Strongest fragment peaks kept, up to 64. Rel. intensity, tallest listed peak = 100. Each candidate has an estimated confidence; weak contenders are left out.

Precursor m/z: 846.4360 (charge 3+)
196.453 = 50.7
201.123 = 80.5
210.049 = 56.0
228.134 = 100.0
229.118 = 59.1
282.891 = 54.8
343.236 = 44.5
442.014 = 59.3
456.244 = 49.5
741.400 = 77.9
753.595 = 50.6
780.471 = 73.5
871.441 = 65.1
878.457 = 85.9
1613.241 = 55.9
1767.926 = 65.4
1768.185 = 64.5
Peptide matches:
#1 LDINLLDNVVNC[Carbamidomethyl]LYHGVGPQQR - 60%
Ions assigned: 201.123 [a2]; 229.118 [b2]; 456.244 [b4]; 741.400 [y7]; 878.457 [y8]

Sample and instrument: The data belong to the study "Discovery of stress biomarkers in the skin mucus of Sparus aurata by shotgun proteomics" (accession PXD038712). Source species: Sparus aurata. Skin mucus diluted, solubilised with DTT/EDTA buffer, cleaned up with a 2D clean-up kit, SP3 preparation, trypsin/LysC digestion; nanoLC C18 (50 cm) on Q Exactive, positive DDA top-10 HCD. The sample: material: skin mucus; treatment: hypoxia. The protease used was trypsin. Which instrument? Q Exactive.